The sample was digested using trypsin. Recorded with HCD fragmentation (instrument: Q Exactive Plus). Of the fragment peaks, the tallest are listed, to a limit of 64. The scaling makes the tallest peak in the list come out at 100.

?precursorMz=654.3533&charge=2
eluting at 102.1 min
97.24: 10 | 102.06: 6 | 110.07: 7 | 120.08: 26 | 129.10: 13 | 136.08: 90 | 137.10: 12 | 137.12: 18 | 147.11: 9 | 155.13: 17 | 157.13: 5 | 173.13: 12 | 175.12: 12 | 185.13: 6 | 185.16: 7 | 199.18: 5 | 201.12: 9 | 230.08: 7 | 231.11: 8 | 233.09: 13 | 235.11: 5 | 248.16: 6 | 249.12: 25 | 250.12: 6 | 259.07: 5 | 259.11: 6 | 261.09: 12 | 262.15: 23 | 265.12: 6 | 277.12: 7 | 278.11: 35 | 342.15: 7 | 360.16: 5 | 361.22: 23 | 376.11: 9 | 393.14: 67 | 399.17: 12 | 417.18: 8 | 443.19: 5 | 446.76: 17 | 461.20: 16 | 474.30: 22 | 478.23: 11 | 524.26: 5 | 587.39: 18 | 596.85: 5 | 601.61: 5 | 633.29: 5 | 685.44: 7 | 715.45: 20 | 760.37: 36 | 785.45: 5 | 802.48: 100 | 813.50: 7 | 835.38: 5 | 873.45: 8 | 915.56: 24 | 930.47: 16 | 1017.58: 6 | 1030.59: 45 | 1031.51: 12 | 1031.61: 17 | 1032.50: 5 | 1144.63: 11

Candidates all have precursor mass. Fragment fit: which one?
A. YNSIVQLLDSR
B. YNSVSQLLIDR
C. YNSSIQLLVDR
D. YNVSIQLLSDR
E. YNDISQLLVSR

E (YNDISQLLVSR).

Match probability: 99%
Fragment ions: 136.08 [Y immonium], 173.13 [int. IS-CO], 175.12 [y1], 201.12 [int. IS], 230.08 [int. ND], 250.12 [a2], 261.09 [b2-NH3], 262.15 [y2], 278.11 [b2], 361.22 [y3], 376.11 [b3-NH3], 393.14 [b3], 474.30 [y4], 587.39 [y5], 715.45 [y6], 785.45 [y7-NH3], 802.48 [y7], 915.56 [y8], 1030.59 [y9], 1144.63 [y10]
Likely interfering peptide: EFTGLGNC(nem)LTK, 2+, precursor 654.32. Ions: 147.11 [y1], 248.16 [y2], 277.12 [b2], 760.37 [y6], 873.45 [y7], 930.47 [y8], 1031.51 [y9]